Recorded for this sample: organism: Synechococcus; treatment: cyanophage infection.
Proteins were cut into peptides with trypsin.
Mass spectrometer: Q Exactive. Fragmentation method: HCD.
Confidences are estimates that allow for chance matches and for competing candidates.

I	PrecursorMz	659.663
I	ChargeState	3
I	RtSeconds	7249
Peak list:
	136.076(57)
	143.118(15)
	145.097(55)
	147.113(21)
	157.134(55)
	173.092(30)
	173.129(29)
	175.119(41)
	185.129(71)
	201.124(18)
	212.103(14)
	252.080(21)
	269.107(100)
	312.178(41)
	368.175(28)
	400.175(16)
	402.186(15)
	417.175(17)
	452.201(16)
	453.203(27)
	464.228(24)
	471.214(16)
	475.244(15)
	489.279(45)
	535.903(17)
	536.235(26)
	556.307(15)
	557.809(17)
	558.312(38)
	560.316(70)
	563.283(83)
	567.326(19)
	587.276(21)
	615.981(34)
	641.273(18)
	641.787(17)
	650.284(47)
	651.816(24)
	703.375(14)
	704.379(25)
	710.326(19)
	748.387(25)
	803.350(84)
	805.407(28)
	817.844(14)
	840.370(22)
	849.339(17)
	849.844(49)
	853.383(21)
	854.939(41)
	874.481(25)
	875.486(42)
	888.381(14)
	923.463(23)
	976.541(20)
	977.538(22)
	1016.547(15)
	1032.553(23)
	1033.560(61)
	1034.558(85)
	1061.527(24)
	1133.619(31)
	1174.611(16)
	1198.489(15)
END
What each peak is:
ion	m/z
y(1)	147.11
b(2)	269.11
b(3)	368.18
b(7)++	402.19
internal PGFD	417.18
y(5)	563.28
b(10)++	587.28
y(16)+++	615.98
y(13)++	748.39
b(7)	803.35
y(14)++	805.41
y(15)++	854.94
y(16)++	923.46
y(9)	1061.53
y(10)	1174.61
ID: MHVNPSHLEQLQPGFDK (secure, 99%)
Bond coverage: 9 of 16
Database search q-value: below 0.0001
Precursor neutral mass: 1975.967 Da
Order not fixed by the main ion series: P5-H7, E9-Q10, L11-Q12, P13-D16